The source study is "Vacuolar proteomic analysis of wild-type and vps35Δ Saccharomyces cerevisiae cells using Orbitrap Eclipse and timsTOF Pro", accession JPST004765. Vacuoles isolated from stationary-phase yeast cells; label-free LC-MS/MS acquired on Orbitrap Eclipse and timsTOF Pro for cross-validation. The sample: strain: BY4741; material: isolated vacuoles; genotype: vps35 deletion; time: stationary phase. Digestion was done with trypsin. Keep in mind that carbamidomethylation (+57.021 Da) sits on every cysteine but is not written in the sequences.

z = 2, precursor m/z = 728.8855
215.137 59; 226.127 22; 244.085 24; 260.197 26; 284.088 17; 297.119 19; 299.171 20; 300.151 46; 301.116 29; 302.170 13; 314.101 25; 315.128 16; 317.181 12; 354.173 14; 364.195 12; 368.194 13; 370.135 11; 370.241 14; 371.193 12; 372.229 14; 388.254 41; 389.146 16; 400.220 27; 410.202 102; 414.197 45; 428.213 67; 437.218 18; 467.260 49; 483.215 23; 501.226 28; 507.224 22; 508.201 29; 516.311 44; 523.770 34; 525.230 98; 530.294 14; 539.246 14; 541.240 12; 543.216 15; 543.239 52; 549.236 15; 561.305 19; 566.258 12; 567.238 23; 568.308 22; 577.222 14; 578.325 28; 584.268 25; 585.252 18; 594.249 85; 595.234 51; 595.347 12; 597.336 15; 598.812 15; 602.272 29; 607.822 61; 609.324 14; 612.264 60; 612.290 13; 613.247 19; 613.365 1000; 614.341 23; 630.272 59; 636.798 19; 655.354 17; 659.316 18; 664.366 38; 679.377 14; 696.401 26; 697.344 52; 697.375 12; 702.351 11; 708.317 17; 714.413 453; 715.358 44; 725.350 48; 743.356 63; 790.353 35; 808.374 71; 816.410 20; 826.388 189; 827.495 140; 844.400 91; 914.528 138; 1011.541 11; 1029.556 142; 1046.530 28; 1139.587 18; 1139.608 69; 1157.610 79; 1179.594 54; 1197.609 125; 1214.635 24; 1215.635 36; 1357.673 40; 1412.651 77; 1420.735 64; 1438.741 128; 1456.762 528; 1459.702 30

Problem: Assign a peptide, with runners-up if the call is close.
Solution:
1. [Acetyl]-EEQREILEQLK (firm)

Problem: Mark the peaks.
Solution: y5-NH3+ (613.365) | prec+ (1456.762) | b9+ (1197.609) | y9-NH3+ (1139.608) | b9-H2O+ (1179.594) | b6++ (414.197) | y3+ (388.254) | y2+ (260.197) | b4-H2O+ (567.238) | b4+ (585.252) | y6++ (372.229) | y3-H2O+ (370.241) | internal LEQ (371.193)